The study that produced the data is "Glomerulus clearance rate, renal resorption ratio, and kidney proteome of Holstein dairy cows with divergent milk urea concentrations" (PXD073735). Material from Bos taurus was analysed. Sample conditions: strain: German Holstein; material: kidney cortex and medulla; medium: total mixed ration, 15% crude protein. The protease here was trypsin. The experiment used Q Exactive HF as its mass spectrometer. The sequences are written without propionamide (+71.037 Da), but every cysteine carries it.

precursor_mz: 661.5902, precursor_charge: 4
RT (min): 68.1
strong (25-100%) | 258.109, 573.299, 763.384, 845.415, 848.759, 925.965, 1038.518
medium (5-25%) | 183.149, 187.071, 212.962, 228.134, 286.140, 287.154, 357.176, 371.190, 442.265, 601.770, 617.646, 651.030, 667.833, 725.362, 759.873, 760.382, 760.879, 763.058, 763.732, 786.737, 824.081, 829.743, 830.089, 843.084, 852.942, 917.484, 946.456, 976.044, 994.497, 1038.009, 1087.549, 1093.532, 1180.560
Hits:
1. VGEALVSHPEVPLISFTGSQPTAER + a sodium ion in place of a proton (+21.982 Da) (site open)	0.90
Protein match: 2-aminomuconic semialdehyde dehydrogenase (ALDH8A1, Q0P5F9)
Residues: 214-238
Species: Bos taurus
Assignments: 187.07: int GE | 258.11: int GEA | 286.14: b_3 | 287.15: y_5^2 | 357.18: b_4 | 371.19: int GEAL | 573.30: y_5 | 725.36: y_20^3 | 763.06: y_21^3 | 786.74: y_22^3 | 829.74: y_23^3 | 845.42: y_8 | 848.76: y_24^3 | 925.97: y_17^2 | 946.46: y_9 | 994.50: y_18^2 | 1038.01: y_19^2 | 1038.52: y_19^2 13C | 1087.55: y_20^2 | 1093.53: y_10 | 1180.56: y_11